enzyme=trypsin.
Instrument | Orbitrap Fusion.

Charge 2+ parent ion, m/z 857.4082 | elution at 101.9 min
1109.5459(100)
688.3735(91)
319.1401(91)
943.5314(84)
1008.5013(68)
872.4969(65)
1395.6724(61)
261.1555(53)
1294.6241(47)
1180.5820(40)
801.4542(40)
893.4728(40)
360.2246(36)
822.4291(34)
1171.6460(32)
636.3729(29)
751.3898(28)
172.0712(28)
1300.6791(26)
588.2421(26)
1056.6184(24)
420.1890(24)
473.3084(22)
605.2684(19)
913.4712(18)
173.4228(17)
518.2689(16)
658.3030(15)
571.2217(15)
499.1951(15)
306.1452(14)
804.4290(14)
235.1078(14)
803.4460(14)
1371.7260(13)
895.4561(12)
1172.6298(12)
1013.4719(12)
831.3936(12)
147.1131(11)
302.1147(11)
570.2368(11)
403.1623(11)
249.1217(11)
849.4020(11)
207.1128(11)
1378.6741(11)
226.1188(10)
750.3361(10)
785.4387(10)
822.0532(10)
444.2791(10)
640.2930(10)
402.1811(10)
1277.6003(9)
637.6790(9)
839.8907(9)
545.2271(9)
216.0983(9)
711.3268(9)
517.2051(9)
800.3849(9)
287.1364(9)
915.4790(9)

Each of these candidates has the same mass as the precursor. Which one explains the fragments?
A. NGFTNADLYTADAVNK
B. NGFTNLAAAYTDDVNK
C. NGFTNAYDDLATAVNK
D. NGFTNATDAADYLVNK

Selected: D, NGFTNATDAADYLVNK.

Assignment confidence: 99%
Ions assigned:
y10	1109.5459
b3	319.1401
y9	1008.5013
y13	1395.6724
y2	261.1555
y12	1294.6241
y11	1180.5820
y8	893.4728
y3	360.2246
y7	822.4291
y5	636.3729
y6	751.3898
b2	172.0712
b6-NH3	588.2421
b4	420.1890
y4	473.3084
b6	605.2684
internal-GFT	306.1452
y7-H2O	804.4290
y1	147.1131
b3-NH3	302.1147
b4-NH3	403.1623
internal-FT	249.1217
b4-H2O	402.1811
y12-NH3	1277.6003
internal-TN	216.0983
b5-NH3	517.2051
y15²⁺	800.3849
internal-TNA	287.1364
Another precursor seems to contribute: IGATAEDIAAIGITNQR, 2+, precursor 857.46. Ions: y4 518.2689, b7 658.3030, y6 688.3735, y7 801.4542, y8 872.4969, y9 943.5314, y10 1056.6184, y11 1171.6460, y12 1300.6791, y13 1371.7260